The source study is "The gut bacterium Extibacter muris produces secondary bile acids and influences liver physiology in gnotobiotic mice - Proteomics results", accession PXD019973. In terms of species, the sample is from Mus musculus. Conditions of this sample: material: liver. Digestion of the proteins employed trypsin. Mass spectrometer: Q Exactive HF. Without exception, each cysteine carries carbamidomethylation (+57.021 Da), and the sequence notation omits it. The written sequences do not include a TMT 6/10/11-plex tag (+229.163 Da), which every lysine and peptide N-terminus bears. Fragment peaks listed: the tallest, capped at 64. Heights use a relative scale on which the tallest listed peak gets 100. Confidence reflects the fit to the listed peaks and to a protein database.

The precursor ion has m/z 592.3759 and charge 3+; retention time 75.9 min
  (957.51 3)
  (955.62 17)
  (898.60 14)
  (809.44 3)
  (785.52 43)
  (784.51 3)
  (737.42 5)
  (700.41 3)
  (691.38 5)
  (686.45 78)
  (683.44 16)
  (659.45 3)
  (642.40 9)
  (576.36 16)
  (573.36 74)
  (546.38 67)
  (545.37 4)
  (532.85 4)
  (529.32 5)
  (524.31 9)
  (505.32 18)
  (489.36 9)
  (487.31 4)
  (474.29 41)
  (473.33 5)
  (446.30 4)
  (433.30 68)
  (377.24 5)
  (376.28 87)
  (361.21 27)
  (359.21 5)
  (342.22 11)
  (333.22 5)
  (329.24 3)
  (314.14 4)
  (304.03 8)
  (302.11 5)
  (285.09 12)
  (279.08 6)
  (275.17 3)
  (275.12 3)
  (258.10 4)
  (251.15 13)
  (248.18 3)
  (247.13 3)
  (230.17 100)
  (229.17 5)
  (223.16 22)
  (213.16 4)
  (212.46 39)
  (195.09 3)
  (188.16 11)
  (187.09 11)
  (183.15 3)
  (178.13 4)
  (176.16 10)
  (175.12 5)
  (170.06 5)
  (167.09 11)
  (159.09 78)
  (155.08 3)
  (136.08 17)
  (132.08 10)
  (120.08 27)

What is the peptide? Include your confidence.
MIVIVLGHHLGK
Estimated confidence: very high, 99%
Next best: none

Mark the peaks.
376.28 y1
433.30 y2
546.38 y3
683.44 y4
342.22 y4++
361.21 b1
474.29 b2
573.36 b3
686.45 b4
785.52 b5
898.60 b6
955.62 b7
333.22 a1
446.30 a2
545.37 a3
167.09 int. GH-CO
195.09 int. GH
213.16 int. IV
223.16 int. HL-CO
247.13 int. HH-CO
251.15 int. HL
275.12 int. HH
230.17 cleaved tag